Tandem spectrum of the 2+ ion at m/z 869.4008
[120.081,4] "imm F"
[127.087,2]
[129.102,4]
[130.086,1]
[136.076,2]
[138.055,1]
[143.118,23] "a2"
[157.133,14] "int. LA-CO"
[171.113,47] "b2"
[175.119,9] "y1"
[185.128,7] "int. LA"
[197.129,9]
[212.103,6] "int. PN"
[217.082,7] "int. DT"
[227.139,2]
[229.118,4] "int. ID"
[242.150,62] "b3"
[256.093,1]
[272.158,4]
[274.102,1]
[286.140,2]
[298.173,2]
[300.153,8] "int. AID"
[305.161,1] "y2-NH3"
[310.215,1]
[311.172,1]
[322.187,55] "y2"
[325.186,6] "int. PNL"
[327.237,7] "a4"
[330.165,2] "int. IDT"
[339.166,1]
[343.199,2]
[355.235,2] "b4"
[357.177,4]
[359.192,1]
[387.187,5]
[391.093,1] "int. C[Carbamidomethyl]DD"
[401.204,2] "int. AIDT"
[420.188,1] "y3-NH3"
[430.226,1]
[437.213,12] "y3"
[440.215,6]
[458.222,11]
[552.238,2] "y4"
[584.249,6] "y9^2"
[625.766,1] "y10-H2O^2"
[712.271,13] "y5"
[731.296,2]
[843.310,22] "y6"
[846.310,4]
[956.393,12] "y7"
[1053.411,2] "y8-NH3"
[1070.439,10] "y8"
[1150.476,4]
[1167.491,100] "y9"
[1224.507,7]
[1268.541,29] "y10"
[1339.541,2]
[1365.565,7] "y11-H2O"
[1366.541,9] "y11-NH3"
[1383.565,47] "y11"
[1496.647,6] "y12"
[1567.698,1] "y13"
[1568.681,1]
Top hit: GLAIDTPNLMC[Carbamidomethyl]DDFR (very strong, 99%)
Mods: carbamidomethylation on C11; Calculated monoisotopic mass: 1736.7862 Da; Mass error: +0.5 ppm; Intensity explained: 87%; Cleavages seen: 13 of 14; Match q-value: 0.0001; Species: Dreissena polymorpha; Residues the ladder does not order: G1-L2

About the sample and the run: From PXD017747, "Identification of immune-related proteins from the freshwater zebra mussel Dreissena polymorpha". This one is from Dreissena polymorpha. The proteins were cleaved with trypsin. Which instrument? Q Exactive HF.